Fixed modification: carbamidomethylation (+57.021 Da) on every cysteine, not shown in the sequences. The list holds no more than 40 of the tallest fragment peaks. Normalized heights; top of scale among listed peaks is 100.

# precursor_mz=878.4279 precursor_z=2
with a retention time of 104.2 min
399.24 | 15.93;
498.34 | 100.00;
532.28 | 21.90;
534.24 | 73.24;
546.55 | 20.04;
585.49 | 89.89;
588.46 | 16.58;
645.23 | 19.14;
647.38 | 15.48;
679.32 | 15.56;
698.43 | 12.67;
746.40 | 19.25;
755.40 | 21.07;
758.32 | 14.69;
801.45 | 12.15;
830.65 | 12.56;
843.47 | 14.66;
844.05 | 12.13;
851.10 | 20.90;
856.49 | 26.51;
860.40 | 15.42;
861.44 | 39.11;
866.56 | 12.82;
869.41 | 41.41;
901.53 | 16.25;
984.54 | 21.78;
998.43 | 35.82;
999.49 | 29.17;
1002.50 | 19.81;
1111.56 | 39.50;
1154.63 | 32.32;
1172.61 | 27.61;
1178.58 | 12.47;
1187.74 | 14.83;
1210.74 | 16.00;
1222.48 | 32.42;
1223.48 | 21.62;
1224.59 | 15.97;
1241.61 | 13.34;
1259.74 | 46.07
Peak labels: 532.28 -> y4, 647.38 -> y5 +D, 746.40 -> y6 +V, 861.44 -> y7 +D, 998.43 -> y8 +H, 1111.56 -> y9 +I, 1210.74 -> y10 +V, 679.32 -> y11++ +F, 399.24 -> b4, 645.23 -> b6 +FV, 758.32 -> b7 +I, 843.47 -> y7-H2O, 869.41 -> precursor-H2O++
Top hit: [Gln->pyro-Glu]-QSSLFVIHDVDDIER
Confidence: confident, 99%
Next best: nothing close
Modifications: cyclisation to pyroglutamate on the N-terminus; Molecular formula: C77H118N20O27; Theoretical neutral mass: 1754.8475 Da; Mass error: -3.6 ppm; Matched intensity: 29%; Backbone bonds with an ion: 8 of 14; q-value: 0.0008; From protein: Transcriptional regulator (AB1Y20_019325, A0AB34JRF7); Protein positions: 193-207

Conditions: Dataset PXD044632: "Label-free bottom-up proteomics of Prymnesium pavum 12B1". Biological source: Prymnesium parvum. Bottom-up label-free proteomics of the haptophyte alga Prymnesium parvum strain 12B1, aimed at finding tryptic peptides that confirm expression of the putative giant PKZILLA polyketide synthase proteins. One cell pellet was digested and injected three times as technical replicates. Sample details: strain: 12B1; material: lyophilized cell pellet; extract: tryptic peptides (urea/SDS lysate). Protease used: trypsin. For these measurements the instrument was Orbitrap Fusion and fragmentation was done by CID. MS2 resolution: low (0.5 m/z tolerance).